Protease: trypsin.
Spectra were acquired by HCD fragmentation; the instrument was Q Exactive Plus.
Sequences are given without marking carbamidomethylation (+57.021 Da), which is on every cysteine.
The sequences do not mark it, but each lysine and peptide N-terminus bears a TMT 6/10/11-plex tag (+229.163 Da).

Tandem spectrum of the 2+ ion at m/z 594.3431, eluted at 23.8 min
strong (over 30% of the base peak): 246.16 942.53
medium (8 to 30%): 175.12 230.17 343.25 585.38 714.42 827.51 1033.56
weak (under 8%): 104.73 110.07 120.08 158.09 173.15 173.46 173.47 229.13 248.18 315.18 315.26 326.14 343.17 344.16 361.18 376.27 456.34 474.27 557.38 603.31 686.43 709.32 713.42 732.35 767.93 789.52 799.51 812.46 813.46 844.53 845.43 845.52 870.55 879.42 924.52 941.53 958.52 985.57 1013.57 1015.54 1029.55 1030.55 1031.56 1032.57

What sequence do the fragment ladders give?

Precursor record: m/z 594.3431 | charge 2+ | neutral mass 1186.672 Da.

y series, read from the C-terminus, starting from water plus a proton (19.018):
y1 175.12: +156.10 = R
y2 246.16: +71.04 = A
y3 361.18: +115.02 = a mass that would fit D
y4 474.27: +113.09 = L/I
y5 603.31: +129.04 = E
y6 732.35: +129.04 = E
y7 845.43: +113.08 = L/I
Step from the final y ion to the whole peptide (MH+): 342.25 = L/I with the terminal +229.16

b series from the N-terminal end, starting value H+ (1.007):
b1 343.25: +342.24 = L/I with the terminal +229.16
b2 456.34: +113.09 = L/I
b3 585.38: +129.04 = E
b4 714.42: +129.04 = E
b5 827.51: +113.09 = L/I
b6 942.53: +115.02 = a mass that would fit D
b7 1013.57: +71.04 = A
Spacing between the final b ion and MH+ minus water: 156.10 = R

That gives LLEEL[gap 115.02]AR; these steps do not settle the rest. Read L as L or I.

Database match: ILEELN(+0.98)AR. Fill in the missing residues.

The gap of 115.02 is N(+0.98), calculated 115.027.
Peptide mass: 1186.676 Da (calculated).

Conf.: very strong, 99%
Peak assignments: {"158.09": "y1-NH3+", "175.12": "y1+", "229.13": "y2-NH3+", "230.17": "tag ion", "246.16": "y2+", "315.26": "a1+", "343.17": "y3-H2O+", "343.25": "b1+", "344.16": "y3-NH3+", "361.18": "y3+", "456.34": "b2+", "474.27": "y4+", "557.38": "a3+", "585.38": "b3+", "603.31": "y5+", "686.43": "a4+", "714.42": "b4+", "732.35": "y6+", "799.51": "a5+", "827.51": "b5+", "845.43": "y7+", "924.52": "b6-H2O+", "942.53": "b6+", "985.57": "a7+", "1013.57": "b7+"}